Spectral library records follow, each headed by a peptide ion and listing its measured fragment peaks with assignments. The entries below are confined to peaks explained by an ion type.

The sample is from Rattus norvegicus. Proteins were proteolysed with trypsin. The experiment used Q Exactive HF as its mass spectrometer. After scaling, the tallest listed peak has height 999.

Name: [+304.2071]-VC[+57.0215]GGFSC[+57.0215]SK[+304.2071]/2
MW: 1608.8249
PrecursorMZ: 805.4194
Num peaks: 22
305.2144 114 tag ion
376.2877 78 a1
404.2831 170 b1
451.3201 86 y1
538.3521 53 y2
564.3140 46 b2
621.3349 31 b3
678.3556 34 b4
698.3830 69 y3
785.4155 102 y4
796.4173 27 p-H2O 2+
797.4307 41 a5
825.4254 76 b5
912.4567 48 b6
932.4821 38 y5
989.5038 43 y6
1044.4913 16 a7
1046.5266 76 y7
1072.4880 36 b7
1159.5240 38 b8
1206.5571 195 y8
1609.8335 999 p
Probability correct: 99%

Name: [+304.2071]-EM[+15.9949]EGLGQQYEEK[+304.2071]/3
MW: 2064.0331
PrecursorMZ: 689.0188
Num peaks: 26
136.0757 255 Y immonium
186.0873 199 GQ internal
293.1142 55 YE internal
305.2145 209 tag ion
434.2571 152 b1
451.3200 531 y1
562.3521 116 y2-H2O
580.3626 518 y2
581.2927 181 b2
646.3375 93 b3-CH4SO
691.3951 158 y3-H2O
703.3587 241 b4-CH4SO
709.4054 537 y3
710.3352 288 b3
767.3567 999 b4
816.4424 168 b5-CH4SO
852.4467 220 a5
872.4671 616 y4
880.4406 551 b5
937.4625 328 b6
982.5159 103 y5-H2O
983.5029 106 y5-NH3
1001.5249 197 b7-CH4SO
1065.5208 190 b7
1129.5823 81 b8-CH4SO
1193.5786 159 b8
Probability correct: 99%

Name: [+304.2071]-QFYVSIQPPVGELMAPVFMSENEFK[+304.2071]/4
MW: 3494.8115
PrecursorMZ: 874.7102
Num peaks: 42
120.0809 390 F immonium
136.0758 65 Y immonium
169.1337 260 PV-CO internal
197.1286 235 PV internal
244.0930 66 EN internal
294.1815 116 PPV internal
305.2148 96 tag ion
344.1973 136 PVF internal
451.3204 669 y1
480.2458 277 PPVGE internal
593.3303 262 PPVGEL internal
598.3892 713 y2
709.4212 95 y3-H2O
726.3800 94 b3-NH3
727.4324 219 y3
743.4062 138 b3
841.4745 449 y4
912.4795 105 b5-NH3
929.5063 150 b5
953.4933 59 y5-NH3
970.5176 133 y5
1024.5815 71 b6-H2O
1025.5684 89 b6-NH3
1040.5232 97 y6-NH3
1042.5917 285 b6
1057.5493 300 y6
1152.6385 81 b7-H2O
1153.6246 268 b7-NH3
1170.6506 999 b7
1188.5890 121 y7
1335.6602 71 y8
1463.8241 167 b10
1520.8464 116 b11
1531.7792 78 y10
1631.8710 80 b12-H2O
1649.8860 636 b12
1744.9583 140 b13-H2O
1762.9713 644 b13
1875.9978 82 b14-H2O
1894.0123 215 b14
1947.0374 120 b15-H2O
1965.0498 450 b15
Probability correct: 99%

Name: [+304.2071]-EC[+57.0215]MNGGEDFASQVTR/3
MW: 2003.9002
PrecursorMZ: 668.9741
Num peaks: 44
115.0502 48 GG internal
120.0808 601 F immonium
172.0717 93 NG internal
175.1190 203 y1
187.0714 74 GE internal
201.1236 51 VT internal
216.0979 85 SQ internal
235.1078 117 DF-CO internal
244.0929 47 GGE internal
245.0770 57 ED internal
259.1402 70 y2-NH3
263.1028 50 DF internal
276.1668 166 y2
305.2147 99 tag ion
359.1200 61 GGED internal
375.2352 146 y3
406.2626 45 a1
434.2572 462 b1
503.2940 99 y4
566.2930 124 a2
576.2776 84 b2-H2O
590.3260 769 y5
594.2880 769 b2
643.3527 46 y6-H2O
661.3632 999 y6
697.3337 162 a3
725.3288 455 b3
808.4314 672 y7
811.3760 57 a4
839.3712 305 b4
896.3926 376 b5
905.4477 48 y8-H2O
923.4583 732 y8
936.3889 268 b6-NH3
953.4131 119 b6
1034.4886 66 y9-H2O
1052.5012 199 y9
1082.4568 59 b7
1109.5226 169 y10
1148.5352 60 y11-H2O
1166.5444 268 y11
1180.4587 158 b8-NH3
1197.4846 254 b8
1280.5887 84 y12
Probability correct: 99%

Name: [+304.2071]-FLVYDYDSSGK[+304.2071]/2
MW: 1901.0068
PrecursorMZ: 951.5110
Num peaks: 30
136.0756 35 Y immonium
305.2144 298 tag ion
424.2878 270 a1
451.3199 189 y1
452.2827 972 b1
508.3414 299 y2
537.3719 130 a2
565.3668 999 b2
595.3735 241 y3
636.4401 148 a3
664.3973 33 y4-H2O
664.4354 912 b3
682.4056 753 y4
797.4321 290 y5
799.5028 76 a4
827.4984 317 b4
942.5258 791 b5
960.4958 632 y6
1057.5109 31 y7-H2O
1075.5229 398 y7
1077.5938 59 a6
1105.5891 139 b6
1220.6174 521 b7
1238.5865 743 y8
1289.6376 31 b8-H2O
1307.6501 137 b8
1337.6552 308 y9
1376.6691 60 b9-H2O
1394.6801 80 b9
1451.7130 83 b10
Probability correct: 99%